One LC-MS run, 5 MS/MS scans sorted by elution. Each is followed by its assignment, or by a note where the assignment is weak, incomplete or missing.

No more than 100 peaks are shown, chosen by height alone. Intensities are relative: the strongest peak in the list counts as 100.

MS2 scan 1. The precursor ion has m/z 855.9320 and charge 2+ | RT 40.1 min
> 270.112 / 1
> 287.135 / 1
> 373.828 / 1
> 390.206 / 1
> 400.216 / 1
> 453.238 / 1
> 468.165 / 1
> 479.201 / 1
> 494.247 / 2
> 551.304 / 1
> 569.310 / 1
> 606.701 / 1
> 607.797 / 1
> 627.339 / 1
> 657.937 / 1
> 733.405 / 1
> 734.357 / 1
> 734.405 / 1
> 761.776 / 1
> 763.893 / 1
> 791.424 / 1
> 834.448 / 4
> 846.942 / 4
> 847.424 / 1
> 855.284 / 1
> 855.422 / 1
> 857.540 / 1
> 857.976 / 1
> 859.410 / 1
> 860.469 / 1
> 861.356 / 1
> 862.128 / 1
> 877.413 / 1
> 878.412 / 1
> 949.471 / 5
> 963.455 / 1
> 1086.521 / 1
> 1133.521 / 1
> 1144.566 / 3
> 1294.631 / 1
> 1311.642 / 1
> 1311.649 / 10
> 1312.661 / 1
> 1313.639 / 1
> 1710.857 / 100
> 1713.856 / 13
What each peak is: 390.206 y4 | 733.405 y7 +PVF | 834.448 y8 +T | 949.471 y9 +D | 1086.521 y10 +H | 607.797 y12^2 +AG | 1311.649 y13 +P | 287.135 b3 +GQT | 400.216 b4 +L | 877.413 b9 | 1294.631 y13-NH3 | 270.112 b3-NH3 | 859.410 b9-H2O | 846.942 prec-H2O^2 | 847.424 prec-NH3^2 | 1710.857 prec | 734.405 y7 iso1 | 1312.661 y13 iso1
ID: GQTLPAGHDTPVFGASR
Chance of being right: 0.90

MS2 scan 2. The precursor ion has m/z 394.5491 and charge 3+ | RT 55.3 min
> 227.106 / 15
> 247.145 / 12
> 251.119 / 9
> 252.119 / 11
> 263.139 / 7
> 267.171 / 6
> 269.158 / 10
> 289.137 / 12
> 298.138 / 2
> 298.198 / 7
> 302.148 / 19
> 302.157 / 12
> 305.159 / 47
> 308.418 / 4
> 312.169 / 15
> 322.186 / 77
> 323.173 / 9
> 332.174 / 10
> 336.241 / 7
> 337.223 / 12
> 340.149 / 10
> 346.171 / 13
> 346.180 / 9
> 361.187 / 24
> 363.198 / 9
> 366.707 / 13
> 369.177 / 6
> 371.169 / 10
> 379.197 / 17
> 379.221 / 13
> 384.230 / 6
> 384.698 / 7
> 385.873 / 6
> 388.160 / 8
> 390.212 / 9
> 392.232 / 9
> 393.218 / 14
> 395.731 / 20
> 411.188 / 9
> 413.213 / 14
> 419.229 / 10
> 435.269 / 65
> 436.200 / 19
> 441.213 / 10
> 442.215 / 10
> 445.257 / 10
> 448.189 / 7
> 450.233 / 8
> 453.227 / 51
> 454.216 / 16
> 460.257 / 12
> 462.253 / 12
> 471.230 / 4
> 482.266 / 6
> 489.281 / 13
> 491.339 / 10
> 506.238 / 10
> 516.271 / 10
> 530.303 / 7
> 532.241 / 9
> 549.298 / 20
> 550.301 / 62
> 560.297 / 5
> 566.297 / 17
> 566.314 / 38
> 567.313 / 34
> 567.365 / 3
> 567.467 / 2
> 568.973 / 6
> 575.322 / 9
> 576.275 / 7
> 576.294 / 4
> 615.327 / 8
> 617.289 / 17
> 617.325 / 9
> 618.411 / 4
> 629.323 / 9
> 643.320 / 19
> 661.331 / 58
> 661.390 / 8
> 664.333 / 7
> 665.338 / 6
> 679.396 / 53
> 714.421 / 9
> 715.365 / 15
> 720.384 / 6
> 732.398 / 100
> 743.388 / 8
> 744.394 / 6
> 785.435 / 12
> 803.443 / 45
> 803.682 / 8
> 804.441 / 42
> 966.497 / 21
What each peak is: 322.186 y2 +FR | 435.269 y3 +L | 550.301 y4 +D | 732.398 y6 +VT(-h2o) | 366.707 y6^2 | 803.443 y7 +A | 966.497 y8 +Y | 379.197 b3 +SKY | 450.233 b4 +A | 549.298 b5 +V | 305.159 y2-NH3 | 615.327 y5-H2O | 715.365 y6-NH3 | 785.435 y7-H2O | 361.187 b3-H2O | 298.138 VT(-h2o)D internal | 363.198 KYA internal | 369.177 AVT(-h2o)D internal | 804.441 y7 iso1
ID: SKYAVT(-h2o)DLFR
Chance of being right: 0.90

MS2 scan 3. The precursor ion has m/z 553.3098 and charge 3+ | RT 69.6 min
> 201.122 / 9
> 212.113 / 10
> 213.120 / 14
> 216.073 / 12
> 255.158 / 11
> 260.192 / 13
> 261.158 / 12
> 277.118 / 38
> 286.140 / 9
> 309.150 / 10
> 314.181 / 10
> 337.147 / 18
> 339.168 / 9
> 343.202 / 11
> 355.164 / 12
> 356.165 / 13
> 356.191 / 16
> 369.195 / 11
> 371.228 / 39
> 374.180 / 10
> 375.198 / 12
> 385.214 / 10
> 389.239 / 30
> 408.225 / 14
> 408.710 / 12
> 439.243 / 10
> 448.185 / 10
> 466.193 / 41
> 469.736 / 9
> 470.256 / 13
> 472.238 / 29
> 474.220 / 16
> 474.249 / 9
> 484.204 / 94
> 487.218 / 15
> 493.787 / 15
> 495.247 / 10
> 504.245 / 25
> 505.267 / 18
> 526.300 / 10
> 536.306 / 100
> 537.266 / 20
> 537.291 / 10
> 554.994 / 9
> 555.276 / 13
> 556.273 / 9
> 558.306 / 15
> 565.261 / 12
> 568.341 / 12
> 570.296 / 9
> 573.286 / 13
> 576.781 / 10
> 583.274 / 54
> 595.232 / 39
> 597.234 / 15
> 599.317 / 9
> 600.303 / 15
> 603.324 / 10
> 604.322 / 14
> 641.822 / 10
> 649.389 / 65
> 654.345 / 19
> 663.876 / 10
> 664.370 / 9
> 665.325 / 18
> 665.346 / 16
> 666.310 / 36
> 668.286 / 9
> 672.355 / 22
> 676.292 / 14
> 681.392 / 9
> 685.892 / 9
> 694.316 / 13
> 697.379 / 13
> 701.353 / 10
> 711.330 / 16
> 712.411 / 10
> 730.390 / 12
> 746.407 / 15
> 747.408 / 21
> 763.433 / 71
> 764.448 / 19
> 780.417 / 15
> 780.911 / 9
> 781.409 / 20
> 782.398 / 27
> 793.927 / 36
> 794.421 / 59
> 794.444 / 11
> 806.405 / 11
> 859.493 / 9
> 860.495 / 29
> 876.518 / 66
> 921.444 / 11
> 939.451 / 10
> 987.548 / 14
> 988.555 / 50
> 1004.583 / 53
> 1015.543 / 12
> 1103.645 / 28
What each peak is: 389.239 y3 +EIK | 536.306 y4 +F | 649.389 y5 +I | 763.433 y6 +N | 876.518 y7 +I | 1004.583 y8 +Q | 1103.645 y9 +V | 201.122 b2 +VT | 555.276 b5 +D(-h2o)KE | 654.345 b6 +V | 782.398 b7 +Q | 505.267 b9^2 +IN | 371.228 y3-H2O | 746.407 y6-NH3 | 859.493 y7-NH3 | 987.548 y8-NH3 | 493.787 y8-H2O^2 | 408.225 b4-H2O | 537.266 b5-H2O | 439.243 b8-H2O^2 | 747.408 b13-H2O^2 | 356.191 QIN internal | 504.245 NIFE internal
ID: VTD(-h2o)KEVQINIFEIK
Chance of being right: 0.35
Next best: VTDKE(-h2o)VQINIFEIK (0.25); VT(-h2o)DKEVQINIFEIK (0.15)
Too few site-determining ions to place the modification firmly.

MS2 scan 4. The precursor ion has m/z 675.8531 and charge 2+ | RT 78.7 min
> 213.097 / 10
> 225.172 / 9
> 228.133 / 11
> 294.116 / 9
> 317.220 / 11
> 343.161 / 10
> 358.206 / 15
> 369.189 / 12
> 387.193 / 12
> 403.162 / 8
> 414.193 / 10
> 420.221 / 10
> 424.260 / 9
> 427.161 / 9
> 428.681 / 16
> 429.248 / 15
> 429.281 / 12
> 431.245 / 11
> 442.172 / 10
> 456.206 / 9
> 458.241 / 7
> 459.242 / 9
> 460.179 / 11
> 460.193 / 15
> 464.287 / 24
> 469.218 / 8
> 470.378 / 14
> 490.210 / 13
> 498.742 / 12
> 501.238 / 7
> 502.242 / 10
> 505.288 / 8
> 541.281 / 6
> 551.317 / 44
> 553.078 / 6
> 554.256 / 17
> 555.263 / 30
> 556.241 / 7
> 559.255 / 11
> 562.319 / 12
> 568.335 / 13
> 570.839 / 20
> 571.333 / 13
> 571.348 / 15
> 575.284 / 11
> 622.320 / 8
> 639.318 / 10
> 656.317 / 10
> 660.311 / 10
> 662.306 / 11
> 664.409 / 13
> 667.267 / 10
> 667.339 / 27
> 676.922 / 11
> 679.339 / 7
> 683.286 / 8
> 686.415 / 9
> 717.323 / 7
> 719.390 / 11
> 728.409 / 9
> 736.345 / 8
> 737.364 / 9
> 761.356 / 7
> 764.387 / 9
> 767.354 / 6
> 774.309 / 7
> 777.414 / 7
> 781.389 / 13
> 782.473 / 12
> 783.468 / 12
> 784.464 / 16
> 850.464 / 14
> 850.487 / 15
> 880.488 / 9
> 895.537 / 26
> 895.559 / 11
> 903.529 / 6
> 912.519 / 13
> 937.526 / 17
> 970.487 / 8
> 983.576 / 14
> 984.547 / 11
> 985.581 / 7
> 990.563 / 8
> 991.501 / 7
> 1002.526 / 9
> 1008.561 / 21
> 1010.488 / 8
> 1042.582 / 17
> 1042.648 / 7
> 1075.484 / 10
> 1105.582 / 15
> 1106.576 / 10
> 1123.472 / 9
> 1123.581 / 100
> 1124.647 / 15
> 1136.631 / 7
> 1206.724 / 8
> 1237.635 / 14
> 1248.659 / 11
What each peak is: 317.220 y3 +GKL | 464.287 y4 +F | 551.317 y5 +S | 664.409 y6 +L | 850.487 y7 +W | 937.526 y8 +S | 1008.561 y9 +A | 1123.581 y10 +D | 228.133 b2 +NI | 343.161 b3 +D | 414.193 b4 +A | 501.238 b5 +S | 990.563 y9-H2O | 1105.582 y10-H2O | 667.339 prec-NH3^2 | 458.241 ASWL internal | 1106.576 y10-H2O iso1
ID: NIDASWLSFGKL
Chance of being right: 0.99

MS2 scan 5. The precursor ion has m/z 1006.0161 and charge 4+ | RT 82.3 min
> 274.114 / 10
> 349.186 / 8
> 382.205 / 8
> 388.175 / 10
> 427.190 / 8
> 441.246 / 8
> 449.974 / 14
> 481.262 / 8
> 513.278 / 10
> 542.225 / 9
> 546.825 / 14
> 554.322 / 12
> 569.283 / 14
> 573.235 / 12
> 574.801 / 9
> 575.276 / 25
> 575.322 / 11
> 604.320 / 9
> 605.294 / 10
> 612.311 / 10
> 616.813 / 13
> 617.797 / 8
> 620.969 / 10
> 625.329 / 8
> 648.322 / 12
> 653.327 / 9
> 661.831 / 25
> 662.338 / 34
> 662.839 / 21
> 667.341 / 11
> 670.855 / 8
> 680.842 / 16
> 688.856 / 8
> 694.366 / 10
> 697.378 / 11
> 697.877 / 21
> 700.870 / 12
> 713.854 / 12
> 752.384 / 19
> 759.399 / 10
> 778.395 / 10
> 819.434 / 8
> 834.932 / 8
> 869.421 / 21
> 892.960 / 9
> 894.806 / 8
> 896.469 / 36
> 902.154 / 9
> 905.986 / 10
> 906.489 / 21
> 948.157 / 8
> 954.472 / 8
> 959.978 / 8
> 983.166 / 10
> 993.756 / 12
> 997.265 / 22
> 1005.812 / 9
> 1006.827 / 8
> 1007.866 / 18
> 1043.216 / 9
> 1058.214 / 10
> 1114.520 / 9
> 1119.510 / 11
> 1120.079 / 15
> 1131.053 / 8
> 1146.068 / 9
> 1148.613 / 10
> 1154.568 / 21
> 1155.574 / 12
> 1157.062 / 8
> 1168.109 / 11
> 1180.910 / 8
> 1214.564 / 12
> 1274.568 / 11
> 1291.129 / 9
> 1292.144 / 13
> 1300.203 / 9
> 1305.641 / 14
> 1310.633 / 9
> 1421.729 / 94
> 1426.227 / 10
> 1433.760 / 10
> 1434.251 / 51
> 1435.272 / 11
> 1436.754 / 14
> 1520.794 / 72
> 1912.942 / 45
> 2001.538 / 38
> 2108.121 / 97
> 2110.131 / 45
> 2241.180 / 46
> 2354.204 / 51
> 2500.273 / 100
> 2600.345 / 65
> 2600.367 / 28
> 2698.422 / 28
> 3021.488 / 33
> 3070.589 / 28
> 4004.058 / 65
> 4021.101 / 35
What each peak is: 667.341 y5 | 575.322 y15^3 | 905.986 y16^2 +S | 604.320 y16^3 | 2108.121 y19 +PLS | 1120.079 y20^2 +M | 2500.273 y22 +FN | 2698.422 y24 +VV | 1433.760 y26^2 +PA | 896.469 b8 | 1154.568 b11 +GSN | 661.831 b13^2 +PA | 1421.729 b14 +V | 1520.794 b15 +V | 1912.942 b18 +FNM | 2354.204 b23 | 1168.109 y21-H2O^2 | 569.283 b11-NH3^2 | 617.797 b12-NH3^2 | 1305.641 b13-NH3 | 653.327 b13-NH3^2 | 752.384 b15-NH3^2 | 382.205 NPAV internal | 662.338 b13^2 iso1 | 662.839 b13^2 iso2 | 906.489 y16^2 iso1 | 1155.574 b11 iso1 | 1434.251 y26^2 iso1
ID: DVDKDPLLGSNPAVVFNMPLSSGLLTDKLTTNYLESR picked at isotope +1
Chance of being right: 0.50
Next best: DVDKDPLLGSNPAVVFN(deam)MPLSSGLLTDKLTTNYLESR (0.35)
The 1 Da shift has two readings: isotope or deamidation.

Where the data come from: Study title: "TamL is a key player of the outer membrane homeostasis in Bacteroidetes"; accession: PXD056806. The material is from Flavobacterium johnsoniae. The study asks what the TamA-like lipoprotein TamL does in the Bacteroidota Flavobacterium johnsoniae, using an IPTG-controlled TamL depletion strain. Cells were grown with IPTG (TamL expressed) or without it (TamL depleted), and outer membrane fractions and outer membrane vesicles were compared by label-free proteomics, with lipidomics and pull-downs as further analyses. Sample conditions: medium: CYE medium. The proteins were cleaved with trypsin. Acquired on timsTOF Pro.